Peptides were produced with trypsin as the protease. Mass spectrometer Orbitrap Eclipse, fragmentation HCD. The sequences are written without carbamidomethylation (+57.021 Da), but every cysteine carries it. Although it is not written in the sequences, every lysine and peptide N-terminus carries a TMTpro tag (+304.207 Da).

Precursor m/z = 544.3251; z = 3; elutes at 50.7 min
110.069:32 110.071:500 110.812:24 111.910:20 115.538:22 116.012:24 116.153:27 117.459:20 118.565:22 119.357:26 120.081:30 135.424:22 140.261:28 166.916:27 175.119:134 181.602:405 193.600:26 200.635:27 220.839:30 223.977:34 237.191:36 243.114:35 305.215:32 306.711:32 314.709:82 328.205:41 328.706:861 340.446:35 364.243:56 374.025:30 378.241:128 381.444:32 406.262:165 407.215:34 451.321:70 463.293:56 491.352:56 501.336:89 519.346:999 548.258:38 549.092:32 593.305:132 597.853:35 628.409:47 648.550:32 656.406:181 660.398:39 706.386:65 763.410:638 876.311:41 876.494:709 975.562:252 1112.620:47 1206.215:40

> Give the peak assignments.
175.119 = y1 +R, 593.305 = y5, 706.386 = y6 +L, 763.410 = y7 +G, 876.494 = y8 +L, 975.562 = y9 +V, 1112.620 = y10 +H, 406.262 = b1 +T, 519.346 = b2 +L, 656.406 = b3 +H, 328.706 = b3^2, 378.241 = b4^2 +V, 463.293 = b6^2 +LG, 501.336 = b2-H2O, 491.352 = a2, 628.409 = a3, 110.071 = Imm-H, 120.081 = Imm-F, 305.215 = tag ion

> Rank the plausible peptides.
1) TLHVLGLGVFDR (99%)

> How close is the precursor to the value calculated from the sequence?
From the calculated m/z, 544.3248, an error of +0.5 ppm follows.

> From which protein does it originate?
Echinoderm microtubule-associated protein-like 2 (Eml2, Q7TNG5), residues 149 to 160.